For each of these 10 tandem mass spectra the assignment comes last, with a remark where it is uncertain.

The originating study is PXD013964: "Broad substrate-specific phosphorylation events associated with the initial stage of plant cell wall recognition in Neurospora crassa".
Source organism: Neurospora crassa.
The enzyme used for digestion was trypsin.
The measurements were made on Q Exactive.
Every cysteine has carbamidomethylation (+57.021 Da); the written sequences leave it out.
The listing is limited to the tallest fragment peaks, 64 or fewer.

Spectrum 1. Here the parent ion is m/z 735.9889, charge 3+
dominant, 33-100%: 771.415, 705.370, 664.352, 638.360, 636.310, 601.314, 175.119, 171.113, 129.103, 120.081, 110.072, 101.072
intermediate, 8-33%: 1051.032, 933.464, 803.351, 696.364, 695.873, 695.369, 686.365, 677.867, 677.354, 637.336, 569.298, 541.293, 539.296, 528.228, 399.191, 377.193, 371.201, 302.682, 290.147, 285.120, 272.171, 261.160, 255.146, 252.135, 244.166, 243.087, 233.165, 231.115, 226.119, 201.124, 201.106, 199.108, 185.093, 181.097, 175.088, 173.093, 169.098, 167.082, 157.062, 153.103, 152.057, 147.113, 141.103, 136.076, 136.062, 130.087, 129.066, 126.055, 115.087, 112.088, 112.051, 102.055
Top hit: SSQPTPTAEEFPMPS[Phospho]PAHSK - 90%
Protein's organism: Neurospora crassa
Measured neutral mass: 2204.945 Da
Peak identities: imm. Q = 101.072; imm. F = 120.081; y1-H2O = 129.103; y7-H3PO4 = 705.370; imm. H = 110.072; y9-H3PO4 = 933.464; imm. E = 102.055; y5 = 539.296; y1 = 147.113; y7 = 803.351; b2-H2O = 157.062; b3-H2O = 285.120; y3 = 371.201; y1-NH3 = 130.087

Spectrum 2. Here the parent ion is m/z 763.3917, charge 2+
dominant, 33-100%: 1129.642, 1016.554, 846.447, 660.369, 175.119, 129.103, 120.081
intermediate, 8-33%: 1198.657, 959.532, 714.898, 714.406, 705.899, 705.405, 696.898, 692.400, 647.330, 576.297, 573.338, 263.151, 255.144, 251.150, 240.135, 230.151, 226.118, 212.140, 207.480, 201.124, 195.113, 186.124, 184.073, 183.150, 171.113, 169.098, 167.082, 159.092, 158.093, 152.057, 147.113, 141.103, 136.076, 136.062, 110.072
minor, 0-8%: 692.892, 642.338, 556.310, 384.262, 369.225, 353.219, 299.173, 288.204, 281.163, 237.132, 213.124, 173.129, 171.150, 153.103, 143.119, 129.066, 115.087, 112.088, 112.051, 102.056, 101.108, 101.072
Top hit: KTS[Phospho]IGLWSPTSLR - 99%
Protein's organism: Neurospora crassa
Measured neutral mass: 1524.769 Da
Peak identities: y1 = 175.119; y9 = 1016.554; y7 = 846.447; y6 = 660.369; y10 = 1129.642; y11-H3PO4 = 1198.657; b2-H2O = 212.140; y5 = 573.338; b2 = 230.151; y8 = 959.532; p-H3PO4^2+ = 714.406; imm. W = 159.092; y1-NH3 = 158.093; b3-H3PO4 = 299.173; imm. R-NH3 = 112.088; y5-NH3 = 556.310; a1 = 101.108; y2 = 288.204; b2-NH3 = 213.124

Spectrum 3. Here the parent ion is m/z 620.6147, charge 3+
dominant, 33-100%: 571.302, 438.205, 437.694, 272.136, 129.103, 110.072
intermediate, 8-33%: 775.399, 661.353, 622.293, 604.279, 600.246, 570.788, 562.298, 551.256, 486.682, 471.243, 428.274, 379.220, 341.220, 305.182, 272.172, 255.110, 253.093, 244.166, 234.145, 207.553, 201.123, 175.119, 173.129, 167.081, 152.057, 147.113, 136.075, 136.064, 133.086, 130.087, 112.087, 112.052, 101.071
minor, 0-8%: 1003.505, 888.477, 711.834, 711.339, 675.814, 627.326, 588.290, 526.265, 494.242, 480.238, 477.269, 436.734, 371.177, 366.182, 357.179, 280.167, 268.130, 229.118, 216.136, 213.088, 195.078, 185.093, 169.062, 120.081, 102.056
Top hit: RDPS[Phospho]PSHDINPSTAASK - 90%; RDPSPS[Phospho]HDINPSTAASK - 5%
Protein's organism: Neurospora crassa
Measured neutral mass: 1858.822 Da
Peak identities (top candidate): b2 = 272.136; b8-H3PO4^2+ = 437.694; y1-H2O = 129.103; b4-H3PO4 = 438.205; imm. H = 110.072; y7 = 661.353; y1 = 147.113; y2 = 234.145; b8^2+ = 486.682; y1-NH3 = 130.087; b10-H3PO4^2+ = 551.256; y8 = 775.399; y11^2+ = 570.788; b6-H3PO4 = 622.293; internal-DI-CO = 201.123; b2-NH3 = 255.110; internal-HD = 253.093; internal-PS-H2O = 167.081; y3 = 305.182; b10^2+ = 600.246; imm. R-NH3 = 112.087; y9 = 888.477; internal-PSTA = 357.179; y2-H2O = 216.136; internal-DP = 213.088; y10 = 1003.505; y5 = 477.269; internal-DI = 229.118; internal-PS = 185.093

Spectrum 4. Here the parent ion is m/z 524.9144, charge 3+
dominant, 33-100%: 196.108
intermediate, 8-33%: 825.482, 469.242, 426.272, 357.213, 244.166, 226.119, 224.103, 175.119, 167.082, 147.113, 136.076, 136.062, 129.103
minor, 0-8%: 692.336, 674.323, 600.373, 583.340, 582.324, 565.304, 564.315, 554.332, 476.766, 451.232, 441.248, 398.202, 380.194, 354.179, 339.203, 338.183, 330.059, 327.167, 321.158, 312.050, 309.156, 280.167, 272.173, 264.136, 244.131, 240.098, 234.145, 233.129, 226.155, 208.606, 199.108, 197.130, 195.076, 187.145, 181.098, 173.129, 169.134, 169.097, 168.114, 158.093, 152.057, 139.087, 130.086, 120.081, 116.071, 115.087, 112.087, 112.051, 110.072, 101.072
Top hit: ISSPGPYSQQT[Phospho]LSK - 25%; ISS[Phospho]PGPYSQQTLSK - 15%; ISSPGPYS[Phospho]QQTLSK - 10%
Measured neutral mass: 1571.721 Da
Peak identities (top candidate): y1-H2O = 129.103; y1 = 147.113; imm. Y = 136.076; y1-NH3 = 130.086; imm. Q = 101.072; y2 = 234.145; a2 = 173.129

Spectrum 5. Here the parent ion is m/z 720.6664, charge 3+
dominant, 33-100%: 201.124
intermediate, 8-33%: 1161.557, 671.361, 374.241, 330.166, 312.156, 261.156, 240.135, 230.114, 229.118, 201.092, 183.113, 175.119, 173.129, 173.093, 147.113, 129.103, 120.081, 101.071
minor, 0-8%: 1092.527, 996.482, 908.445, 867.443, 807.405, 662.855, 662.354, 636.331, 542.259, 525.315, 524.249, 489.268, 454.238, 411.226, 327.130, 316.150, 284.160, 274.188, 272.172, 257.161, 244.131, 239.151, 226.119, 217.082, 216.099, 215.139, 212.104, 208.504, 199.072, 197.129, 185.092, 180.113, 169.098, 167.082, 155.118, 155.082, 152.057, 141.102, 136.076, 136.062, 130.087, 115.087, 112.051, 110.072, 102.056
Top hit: DLTVDTQKS[Phospho]PSTGNFDINK - 95%
Protein's organism: Neurospora crassa
Measured neutral mass: 2158.977 Da
Peak identities: a2 = 201.124; y1-H2O = 129.103; b2 = 229.118; b3-H2O = 312.156; y2 = 261.156; imm. Q = 101.071; b3 = 330.166; y1 = 147.113; imm. F = 120.081; y11-H3PO4 = 1161.557; internal-TQ = 230.114; y3 = 374.241; y7 = 807.405; y10 = 1092.527; internal-LT = 215.139; y2-NH3 = 244.131; internal-TVD = 316.150; y8 = 908.445; internal-DT = 217.082; y1-NH3 = 130.087; internal-DT-H2O = 199.072; b4-H2O = 411.226; y4 = 489.268; internal-TQ-H2O = 212.104; internal-PS-H2O = 167.082; internal-QK = 257.161; y5 = 636.331; internal-LT-H2O = 197.129; internal-PS = 185.092

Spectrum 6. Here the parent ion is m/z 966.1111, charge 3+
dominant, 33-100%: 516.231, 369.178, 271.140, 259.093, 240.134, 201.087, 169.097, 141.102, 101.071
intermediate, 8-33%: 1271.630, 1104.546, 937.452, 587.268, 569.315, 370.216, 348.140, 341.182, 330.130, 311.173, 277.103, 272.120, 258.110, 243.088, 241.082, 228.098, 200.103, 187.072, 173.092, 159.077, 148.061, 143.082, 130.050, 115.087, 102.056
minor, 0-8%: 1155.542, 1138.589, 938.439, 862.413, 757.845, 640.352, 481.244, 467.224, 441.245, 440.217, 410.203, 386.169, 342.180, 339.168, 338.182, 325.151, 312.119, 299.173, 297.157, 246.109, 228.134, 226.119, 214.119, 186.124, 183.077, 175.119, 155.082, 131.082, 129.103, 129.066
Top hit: AAQVQAAAEAARQEEQAGEEEAAAPAAEE - 90%
Protein's organism: Neurospora crassa
Measured neutral mass: 2895.311 Da
Peak identities: y5 = 516.231; internal-AAP = 240.134; y2-H2O = 259.093; b3 = 271.140; internal-PAAE = 369.178; imm. Q = 101.071; y1 = 148.061; b2 = 143.082; y6 = 587.268; y3-H2O = 330.130; y3 = 348.140; imm. E = 102.056; y2 = 277.103; y1-H2O = 130.050; a2 = 115.087; internal-AAAP = 311.173; internal-AGE = 258.110; internal-AQV = 299.173; b5-NH3 = 481.244; b12 = 1138.589; b23^2+ = 1155.542; b7 = 640.352; internal-AAA = 214.119; internal-QAAA = 342.180; internal-EQAG = 386.169; b17^2+ = 862.413

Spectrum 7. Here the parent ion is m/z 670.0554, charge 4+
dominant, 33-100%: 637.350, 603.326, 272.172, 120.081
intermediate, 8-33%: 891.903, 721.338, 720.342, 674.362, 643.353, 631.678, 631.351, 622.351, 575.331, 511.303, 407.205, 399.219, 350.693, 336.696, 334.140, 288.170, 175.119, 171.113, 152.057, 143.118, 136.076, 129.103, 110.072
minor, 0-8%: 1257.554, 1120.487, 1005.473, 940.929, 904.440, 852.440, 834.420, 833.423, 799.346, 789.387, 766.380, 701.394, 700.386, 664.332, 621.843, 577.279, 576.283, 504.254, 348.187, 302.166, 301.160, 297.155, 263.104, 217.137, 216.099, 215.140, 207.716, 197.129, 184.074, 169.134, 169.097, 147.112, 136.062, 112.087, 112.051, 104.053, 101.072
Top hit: SYRPVPPPAQSAAHDTDDYGIS[Phospho]PR - 99%
Protein's organism: Neurospora crassa
Measured neutral mass: 2676.192 Da
Peak identities: b5 = 603.326; y2 = 272.172; b6^2+ = 350.693; a5 = 575.331; y1 = 175.119; imm. Y = 136.076; imm. H = 110.072; b7^2+ = 399.219; y6-H3PO4 = 674.362; y5-H3PO4 = 511.303; b3 = 407.205; y17-H3PO4^2+ = 891.903; b4 = 504.254; y10-H3PO4 = 1120.487; internal-PAQ = 297.155; imm. Q = 101.072; y9-H3PO4 = 1005.473; y11-H3PO4 = 1257.554; b5^2+ = 302.166; y7-H3PO4 = 789.387; imm. R-NH3 = 112.087

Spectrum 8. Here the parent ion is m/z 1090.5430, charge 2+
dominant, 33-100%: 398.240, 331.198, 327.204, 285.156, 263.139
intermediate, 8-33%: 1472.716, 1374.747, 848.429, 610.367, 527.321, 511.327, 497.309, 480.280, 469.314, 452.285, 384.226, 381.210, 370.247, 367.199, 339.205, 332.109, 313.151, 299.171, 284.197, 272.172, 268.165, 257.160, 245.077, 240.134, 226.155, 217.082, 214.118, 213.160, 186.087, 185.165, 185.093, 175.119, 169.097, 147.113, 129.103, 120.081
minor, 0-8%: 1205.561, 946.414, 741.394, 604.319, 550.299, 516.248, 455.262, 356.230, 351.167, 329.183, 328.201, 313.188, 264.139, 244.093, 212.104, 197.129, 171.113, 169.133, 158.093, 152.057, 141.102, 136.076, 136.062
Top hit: IVNAVLPAVGGS[Phospho]VTNT[Phospho]PVPSK - 60%; IVNAVLPAVGGSVT[Phospho]NT[Phospho]PVPSK - 35%
Protein's organism: Neurospora crassa
Measured neutral mass: 2179.071 Da
Peak identities (top candidate): b4 = 398.240; internal-VNA = 285.156; y3 = 331.198; b3 = 327.204; b5 = 497.309; y1-H2O = 129.103; internal-VNAV = 384.226; y5 = 527.321; b2 = 213.160; b5-NH3 = 480.280; b4-NH3 = 381.210; a5 = 469.314; a2 = 185.165; a4 = 370.247; y1 = 147.113; internal-PAV = 268.165; y15-H3PO4 = 1472.716; internal-VGG = 214.118; internal-AVL = 284.197; y3-H2O = 313.188; y12-H3PO4 = 1205.561

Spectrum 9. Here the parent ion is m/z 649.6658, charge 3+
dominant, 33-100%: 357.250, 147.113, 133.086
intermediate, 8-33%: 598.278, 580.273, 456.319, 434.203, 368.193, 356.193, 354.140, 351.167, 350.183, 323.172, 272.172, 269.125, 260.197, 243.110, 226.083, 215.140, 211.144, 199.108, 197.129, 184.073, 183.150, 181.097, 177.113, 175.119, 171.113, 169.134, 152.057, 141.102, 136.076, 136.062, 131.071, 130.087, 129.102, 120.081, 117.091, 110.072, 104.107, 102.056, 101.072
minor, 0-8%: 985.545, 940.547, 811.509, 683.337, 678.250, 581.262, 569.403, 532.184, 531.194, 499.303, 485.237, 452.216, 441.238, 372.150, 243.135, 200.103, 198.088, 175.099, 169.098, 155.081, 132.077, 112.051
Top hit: QAS[Phospho]VTEPTLENQIVPLK - 80%; QASVT[Phospho]EPTLENQIVPLK - 15%
Protein's organism: Neurospora crassa
Measured neutral mass: 1945.976 Da
Peak identities (top candidate): y3 = 357.250; y1 = 147.113; y1-H2O = 129.102; y4 = 456.319; y1-NH3 = 130.087; y2 = 260.197; imm. E = 102.056; b4-H3PO4 = 368.193; a1 = 101.072; internal-NQI = 356.193; internal-ENQ-H2O = 354.140; b3-H3PO4 = 269.125; b6-H3PO4 = 598.278; y7 = 811.509; y8 = 940.547; internal-ENQ = 372.150; b6-H2O = 678.250; y5 = 569.403; internal-PTLENQ = 683.337; internal-LENQ = 485.237; b2 = 200.103; internal-EPTL = 441.238

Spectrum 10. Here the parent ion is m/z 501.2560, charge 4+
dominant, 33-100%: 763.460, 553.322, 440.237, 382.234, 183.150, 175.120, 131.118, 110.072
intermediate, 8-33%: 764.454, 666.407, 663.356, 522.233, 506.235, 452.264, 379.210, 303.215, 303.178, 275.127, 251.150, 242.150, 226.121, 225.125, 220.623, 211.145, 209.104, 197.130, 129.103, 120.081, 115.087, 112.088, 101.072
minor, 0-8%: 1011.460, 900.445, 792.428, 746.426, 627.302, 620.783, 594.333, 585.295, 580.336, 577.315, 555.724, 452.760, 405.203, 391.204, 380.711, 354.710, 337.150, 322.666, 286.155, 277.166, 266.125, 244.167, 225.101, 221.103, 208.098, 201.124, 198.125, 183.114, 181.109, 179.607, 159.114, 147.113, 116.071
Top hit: LQLQHHSLS[Phospho]DPLLHQR - 60%; LQLQHHS[Phospho]LSDPLLHQR - 40%
Protein's organism: Neurospora crassa
Measured neutral mass: 2000.995 Da
Peak identities (top candidate): imm. H = 110.072; y4 = 553.322; y3 = 440.237; y1 = 175.120; y6 = 763.460; internal-PL-CO = 183.150; y6^2+ = 382.234; b2 = 242.150; b2-NH3 = 225.125; y2 = 303.178; y5 = 666.407; y3^2+ = 220.623; internal-PL = 211.145; internal-LH = 251.150; imm. Q = 101.072; internal-HH = 275.127; imm. R-NH3 = 112.088; b6^2+ = 379.210; internal-QH = 266.125; internal-HS = 225.101; internal-SL = 201.124; y2-NH3 = 286.155; y4^2+ = 277.166; internal-SL-H2O = 183.114; y6-NH3 = 746.426